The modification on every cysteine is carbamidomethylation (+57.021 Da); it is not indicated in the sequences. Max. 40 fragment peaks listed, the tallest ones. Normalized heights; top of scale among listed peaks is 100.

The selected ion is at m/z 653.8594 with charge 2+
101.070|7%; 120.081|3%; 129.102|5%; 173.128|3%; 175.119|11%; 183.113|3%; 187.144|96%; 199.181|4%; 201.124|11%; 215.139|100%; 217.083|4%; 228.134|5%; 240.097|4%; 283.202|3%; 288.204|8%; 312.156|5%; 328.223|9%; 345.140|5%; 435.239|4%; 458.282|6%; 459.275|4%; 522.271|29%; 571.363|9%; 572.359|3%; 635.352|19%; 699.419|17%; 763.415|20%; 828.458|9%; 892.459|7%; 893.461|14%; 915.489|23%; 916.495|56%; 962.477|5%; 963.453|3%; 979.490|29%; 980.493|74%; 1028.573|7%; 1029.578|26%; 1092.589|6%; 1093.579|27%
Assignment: TLISEQISM(ox)IR, probability 90%
Formula: C55H99N15O19S
Error: +6.1 ppm
Backbone bonds with an ion: 9 of 10
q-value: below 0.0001
Source protein: Actin-like ATPase domain-containing protein (SMACR_05288, A0A8S8ZKZ6)
Observed mass: 1305.704 Da
Stretches of unproven order: T1-L2
What each peak is: 175.119 is y1, 288.204 is y2, 435.239 is y3, 522.271 is y4, 635.352 is y5, 763.415 is y6, 892.459 is y7, 979.490 is y8, 215.139 is b2, 328.223 is b3, 699.419 is y6-CH4SO, 828.458 is y7-CH4SO, 915.489 is y8-CH4SO, 1028.573 is y9-CH4SO, 187.144 is a2, 173.128 is internal IS-CO, 183.113 is internal IS-H2O, 201.124 is internal IS, 217.083 is internal SE, 345.140 is internal SEQ, 101.070 is imm. Q

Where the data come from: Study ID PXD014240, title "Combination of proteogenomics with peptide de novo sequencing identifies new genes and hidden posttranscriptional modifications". Source organism: Sordaria macrospora. Sample details: strain: R19027 (wild type); genotype: wild type; genome: PRJNA391581; material: mycelium; time: 7 days; medium: BMM liquid medium; method: trypsin digestion, pH 8. The peptides result from digestion with trypsin.